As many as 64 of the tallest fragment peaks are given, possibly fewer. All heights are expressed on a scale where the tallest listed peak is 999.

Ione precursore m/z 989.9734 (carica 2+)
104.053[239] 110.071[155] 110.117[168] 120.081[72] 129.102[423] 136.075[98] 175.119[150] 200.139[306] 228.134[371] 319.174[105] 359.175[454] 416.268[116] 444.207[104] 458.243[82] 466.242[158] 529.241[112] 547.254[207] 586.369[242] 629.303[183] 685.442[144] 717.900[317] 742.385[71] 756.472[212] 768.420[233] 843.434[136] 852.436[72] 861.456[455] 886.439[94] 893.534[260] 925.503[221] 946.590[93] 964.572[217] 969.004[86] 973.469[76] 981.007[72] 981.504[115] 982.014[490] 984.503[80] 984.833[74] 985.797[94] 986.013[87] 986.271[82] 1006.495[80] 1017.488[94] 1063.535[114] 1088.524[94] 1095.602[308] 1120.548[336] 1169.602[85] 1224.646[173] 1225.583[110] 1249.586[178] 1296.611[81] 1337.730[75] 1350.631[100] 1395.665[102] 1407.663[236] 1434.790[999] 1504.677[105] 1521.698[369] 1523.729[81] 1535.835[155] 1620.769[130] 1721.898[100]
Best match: NLMVNGTEGGYTLYFGSR [very high]
Chemical formula: C87H131N23O28S | Theoretical neutral mass: 1977.9255 Da | Precursor mass error: +3.4 ppm | Explained intensity: 35% | Backbone bonds with an ion: 15 of 17 | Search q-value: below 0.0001 | From protein: Aconitate hydratase (Amuc_0904, B2UQK1) | Residues: 739-756
Matched peaks:
mz,ion
175.12,y1
319.17,y3
466.24,y4
742.39,y6
843.43,y7
1006.50,y8
1063.54,y9
1120.55,y10
1249.59,y11
1407.66,y13
1521.70,y14
1620.77,y15
228.13,b2
359.18,b3
458.24,b4
629.30,b6
1350.63,b13
1504.68,y14-NH3
200.14,a2
104.05,imm. M
120.08,imm. F
136.08,imm. Y

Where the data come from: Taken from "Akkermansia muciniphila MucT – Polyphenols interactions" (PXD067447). Source organism: Akkermansia muciniphila ATCC BAA-835. Sample details: strain: MucT (ATCC BAA-835); material: cells; medium: basal medium; treatment: vehicle control; time: 21 h. Protein digestion was performed with trypsin. MS instrument: Orbitrap Exploris 480 | fragmentation: HCD.